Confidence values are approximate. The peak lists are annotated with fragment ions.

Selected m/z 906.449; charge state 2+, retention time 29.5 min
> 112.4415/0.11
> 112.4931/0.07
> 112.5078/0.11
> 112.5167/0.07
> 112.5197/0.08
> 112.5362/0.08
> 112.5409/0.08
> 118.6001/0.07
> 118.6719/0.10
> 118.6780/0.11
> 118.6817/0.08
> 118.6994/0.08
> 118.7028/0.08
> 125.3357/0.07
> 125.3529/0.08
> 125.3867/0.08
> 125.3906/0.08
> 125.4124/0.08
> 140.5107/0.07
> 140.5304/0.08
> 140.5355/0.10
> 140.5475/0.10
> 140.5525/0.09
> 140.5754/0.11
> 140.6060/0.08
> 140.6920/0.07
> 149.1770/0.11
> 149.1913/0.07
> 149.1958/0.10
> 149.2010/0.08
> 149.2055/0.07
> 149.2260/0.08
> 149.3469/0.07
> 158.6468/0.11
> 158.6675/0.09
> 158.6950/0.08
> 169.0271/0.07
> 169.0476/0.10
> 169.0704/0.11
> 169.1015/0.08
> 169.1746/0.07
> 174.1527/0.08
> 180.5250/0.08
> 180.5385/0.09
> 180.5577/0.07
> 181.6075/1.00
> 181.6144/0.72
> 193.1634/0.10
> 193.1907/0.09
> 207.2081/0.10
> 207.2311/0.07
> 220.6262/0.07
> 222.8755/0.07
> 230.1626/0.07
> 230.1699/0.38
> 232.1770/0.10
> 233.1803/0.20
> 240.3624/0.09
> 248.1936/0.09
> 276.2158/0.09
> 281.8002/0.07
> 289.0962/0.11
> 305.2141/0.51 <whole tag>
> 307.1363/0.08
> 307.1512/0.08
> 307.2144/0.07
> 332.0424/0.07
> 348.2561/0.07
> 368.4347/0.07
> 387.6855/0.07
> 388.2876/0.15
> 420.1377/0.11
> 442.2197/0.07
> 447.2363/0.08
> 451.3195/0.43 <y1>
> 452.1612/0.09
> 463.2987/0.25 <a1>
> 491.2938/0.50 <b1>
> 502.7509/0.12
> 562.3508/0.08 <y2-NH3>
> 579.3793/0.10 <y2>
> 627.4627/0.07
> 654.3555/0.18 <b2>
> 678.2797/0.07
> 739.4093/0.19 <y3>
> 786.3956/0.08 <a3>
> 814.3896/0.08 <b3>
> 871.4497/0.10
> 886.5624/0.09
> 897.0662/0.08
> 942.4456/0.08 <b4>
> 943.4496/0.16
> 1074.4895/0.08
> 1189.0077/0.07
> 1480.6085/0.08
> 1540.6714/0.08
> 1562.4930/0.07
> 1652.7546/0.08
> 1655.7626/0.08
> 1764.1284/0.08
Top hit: [+304.2071]-WYC[+57.0215]QMC[+57.0215]QK[+304.2071]
Est. probability: 0.99
Formula: C67[13C]14H124N16[15N]4O20S3 | Calculated monoisotopic mass: 1810.8814 Da | Share of listed intensity explained: 21% | Source protein: DNA/RNA-binding protein KIN17 (KIN, O60870) | Protein positions: 26-33 | Measured neutral mass: 1810.883 Da

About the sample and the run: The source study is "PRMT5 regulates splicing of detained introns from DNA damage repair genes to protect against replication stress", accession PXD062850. Biological source: Homo sapiens. Recorded for this sample: material: Merkel cell carcinoma cells. Protease for the digest: trypsin. How were the spectra acquired? On Orbitrap Eclipse, using HCD.